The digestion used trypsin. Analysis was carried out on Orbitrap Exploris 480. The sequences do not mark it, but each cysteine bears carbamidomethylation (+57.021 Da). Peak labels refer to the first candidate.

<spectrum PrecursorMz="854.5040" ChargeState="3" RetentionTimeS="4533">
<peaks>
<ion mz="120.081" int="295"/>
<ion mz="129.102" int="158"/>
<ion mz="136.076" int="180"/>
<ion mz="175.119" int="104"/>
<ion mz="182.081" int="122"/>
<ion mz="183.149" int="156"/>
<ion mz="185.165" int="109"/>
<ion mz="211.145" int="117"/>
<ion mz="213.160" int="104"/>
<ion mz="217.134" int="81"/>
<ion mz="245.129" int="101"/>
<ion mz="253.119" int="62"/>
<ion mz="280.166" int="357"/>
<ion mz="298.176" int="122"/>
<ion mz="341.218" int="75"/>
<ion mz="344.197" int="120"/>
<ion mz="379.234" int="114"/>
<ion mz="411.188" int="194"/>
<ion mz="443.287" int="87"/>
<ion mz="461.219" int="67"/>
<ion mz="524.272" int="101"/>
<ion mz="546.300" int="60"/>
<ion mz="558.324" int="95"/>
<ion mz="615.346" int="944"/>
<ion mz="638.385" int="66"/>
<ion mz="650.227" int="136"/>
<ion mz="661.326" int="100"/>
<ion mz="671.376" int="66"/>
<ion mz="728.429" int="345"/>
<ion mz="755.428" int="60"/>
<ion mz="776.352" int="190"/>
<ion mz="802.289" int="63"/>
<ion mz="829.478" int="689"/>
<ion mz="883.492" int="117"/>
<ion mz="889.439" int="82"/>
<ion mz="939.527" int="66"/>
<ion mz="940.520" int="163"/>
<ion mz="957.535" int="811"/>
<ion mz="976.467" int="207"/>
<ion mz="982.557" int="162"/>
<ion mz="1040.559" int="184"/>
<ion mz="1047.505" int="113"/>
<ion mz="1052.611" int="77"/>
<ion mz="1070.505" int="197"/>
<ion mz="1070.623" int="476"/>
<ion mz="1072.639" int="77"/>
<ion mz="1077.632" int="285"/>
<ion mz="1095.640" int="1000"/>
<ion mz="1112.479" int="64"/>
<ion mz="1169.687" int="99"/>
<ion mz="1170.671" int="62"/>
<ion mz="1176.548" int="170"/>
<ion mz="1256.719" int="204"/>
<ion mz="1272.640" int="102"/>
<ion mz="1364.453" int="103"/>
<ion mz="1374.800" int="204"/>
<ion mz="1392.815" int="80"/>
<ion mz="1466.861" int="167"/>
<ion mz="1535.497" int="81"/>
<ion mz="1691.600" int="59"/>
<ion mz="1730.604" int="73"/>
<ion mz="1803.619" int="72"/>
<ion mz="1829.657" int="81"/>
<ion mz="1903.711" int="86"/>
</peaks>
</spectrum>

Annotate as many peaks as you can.
175.119 = y1, 183.149 = internal-PL-CO, 185.165 = a2, 211.145 = internal-PL, 213.160 = b2, 280.166 = internal-PLS-H2O, 298.176 = internal-PLS, 341.218 = b3, 615.346 = y5, 638.385 = internal-PLSVLQ, 671.376 = b6, 728.429 = y6, 829.478 = y7, 939.527 = y8-H2O, 957.535 = y8, 982.557 = b9, 1052.611 = y9-H2O, 1070.623 = y9, 1077.632 = b10-H2O, 1095.640 = b10, 1169.687 = y10, 1256.719 = y11, 1374.800 = b13-H2O, 1392.815 = b13, 1466.861 = y13

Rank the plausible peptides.
VLQSDKPLTIPLSVLQTLPETLR, 0.99

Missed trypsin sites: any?
No missed cleavages.